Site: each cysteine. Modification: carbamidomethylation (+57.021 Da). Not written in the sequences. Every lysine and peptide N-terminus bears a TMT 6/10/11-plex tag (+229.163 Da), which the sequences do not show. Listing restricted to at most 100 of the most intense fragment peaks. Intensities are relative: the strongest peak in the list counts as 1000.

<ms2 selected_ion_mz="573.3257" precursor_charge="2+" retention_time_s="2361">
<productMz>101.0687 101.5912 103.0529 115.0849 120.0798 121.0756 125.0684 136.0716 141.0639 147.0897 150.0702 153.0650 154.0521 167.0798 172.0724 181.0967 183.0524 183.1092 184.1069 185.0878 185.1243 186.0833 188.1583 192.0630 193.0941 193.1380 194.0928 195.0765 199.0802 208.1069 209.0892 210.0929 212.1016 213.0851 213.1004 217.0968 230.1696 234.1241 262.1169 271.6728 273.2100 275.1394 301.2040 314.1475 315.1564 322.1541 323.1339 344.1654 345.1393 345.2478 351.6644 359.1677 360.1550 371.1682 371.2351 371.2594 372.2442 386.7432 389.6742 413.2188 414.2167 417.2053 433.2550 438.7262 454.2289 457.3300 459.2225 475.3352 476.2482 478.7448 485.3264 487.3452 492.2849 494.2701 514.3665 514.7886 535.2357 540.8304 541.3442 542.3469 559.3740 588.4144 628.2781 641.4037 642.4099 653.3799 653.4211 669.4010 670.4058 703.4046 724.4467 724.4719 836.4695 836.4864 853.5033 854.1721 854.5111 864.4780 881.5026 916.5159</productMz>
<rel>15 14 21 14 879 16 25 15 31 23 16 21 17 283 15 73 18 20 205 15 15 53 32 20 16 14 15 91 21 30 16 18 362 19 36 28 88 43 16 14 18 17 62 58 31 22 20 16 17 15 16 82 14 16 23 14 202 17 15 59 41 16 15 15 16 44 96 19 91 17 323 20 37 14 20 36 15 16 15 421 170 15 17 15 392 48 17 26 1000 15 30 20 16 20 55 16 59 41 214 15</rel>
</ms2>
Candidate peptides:
1. AAIGQPNFV (prob. 95%)
Calculated mass: 1144.6443 Da | Error: -6.5 ppm | Bond coverage: 6 of 8 | Protein match: PFK domain-containing protein (HaLaN_08996, A0A699YVA1) | Order not fixed by the main ion series: P6-N7, F8-V9
Fragment annotation:
- y(4), 476.2482
- b(1) +A, 301.2040
- b(2) +A, 372.2442
- b(3) +I, 485.3264
- b(4) +G, 542.3469
- b(5) +Q, 670.4058
- b(7) +PN, 881.5026
- y(4)-NH3, 459.2225
- b(5)-NH3, 653.3799
- b(7)-NH3, 864.4780
- a(1), 273.2100
- a(3), 457.3300
- a(5), 642.4099
- a(7), 853.5033
- int(PN-CO), 184.1069
- int(PN), 212.1016
- int(NF-CO), 234.1241
- int(NF), 262.1169
- int(PNF), 359.1677
- immonium F, 120.0798
- cleaved tag, 230.1696
- a(7) M+1, 854.5111

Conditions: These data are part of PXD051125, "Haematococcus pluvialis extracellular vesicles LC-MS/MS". Sample details: organism: Haematococcus pluvialis; material: extracellular vesicles from culture medium; treatment: high light (350 µmol/m2/s) and sodium acetate (45 mM) stress; extract: exosome protein extraction kit, tryptic peptides; method: TMT labelling, HPLC fractionation, LC-MS/MS. Peptides were generated by digestion with trypsin.